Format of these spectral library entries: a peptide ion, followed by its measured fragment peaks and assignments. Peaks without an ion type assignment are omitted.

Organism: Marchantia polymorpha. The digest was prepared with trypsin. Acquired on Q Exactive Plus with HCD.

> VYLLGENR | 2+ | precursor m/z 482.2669
"102.055","70" [imm. E]
"136.075","832" [imm. Y]
"158.091","43" [y1-17]
"175.119","156" [y1]
"199.180","84" [internal LL-28]
"227.175","29" [internal LL]
"235.143","849" [a2]
"249.159","103" [internal YL-28]
"263.138","671" [b2]
"272.136","47" [y2-17]
"277.154","62" [internal YL]
"289.161","169" [y2]
"376.222","143" [b3]
"418.203","31" [y3]
"458.201","36" [y4-17]
"475.225","603" [y4]
"588.309","667" [y5]
"684.368","33" [y6-17]
"701.392","1000" [y6]
"846.451","32" [y7-18]
"864.454","198" [y7]
ID confidence: 0.99